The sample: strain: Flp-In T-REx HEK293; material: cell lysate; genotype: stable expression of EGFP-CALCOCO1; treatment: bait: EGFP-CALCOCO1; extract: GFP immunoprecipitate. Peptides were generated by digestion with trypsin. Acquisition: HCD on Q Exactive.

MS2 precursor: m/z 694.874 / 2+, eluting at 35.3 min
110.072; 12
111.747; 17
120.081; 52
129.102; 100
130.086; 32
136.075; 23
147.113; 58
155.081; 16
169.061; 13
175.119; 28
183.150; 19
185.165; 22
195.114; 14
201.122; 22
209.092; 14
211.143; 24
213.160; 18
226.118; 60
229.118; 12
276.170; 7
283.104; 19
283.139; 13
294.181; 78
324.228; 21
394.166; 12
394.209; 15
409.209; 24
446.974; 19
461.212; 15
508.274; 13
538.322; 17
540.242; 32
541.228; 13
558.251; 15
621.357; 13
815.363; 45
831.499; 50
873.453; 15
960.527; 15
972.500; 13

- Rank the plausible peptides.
  EGNKEPILVDFK, probability 0.99

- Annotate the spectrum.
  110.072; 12 ?
111.747; 17 ?
120.081; 52 immonium F
129.102; 100 y1-H2O
130.086; 32 y1-NH3
136.075; 23 ?
147.113; 58 y1
155.081; 16 ?
169.061; 13 b2-H2O
175.119; 28 ?
183.150; 19 internal PI-CO
185.165; 22 internal LV-CO
195.114; 14 ?
201.122; 22 ?
209.092; 14 ?
211.143; 24 internal PI
213.160; 18 internal LV
226.118; 60 ?
229.118; 12 ?
276.170; 7 y2-H2O
283.104; 19 b3-H2O
283.139; 13 ?
294.181; 78 y2
324.228; 21 internal PIL
394.166; 12 ?
394.209; 15 ?
409.209; 24 y3
446.974; 19 ?
461.212; 15 ?
508.274; 13 y4
538.322; 17 internal PILVD
540.242; 32 b5-H2O
541.228; 13 b5-NH3
558.251; 15 b5
621.357; 13 y5
815.363; 45 ?
831.499; 50 y7
873.453; 15 ?
960.527; 15 y8
972.500; 13 ?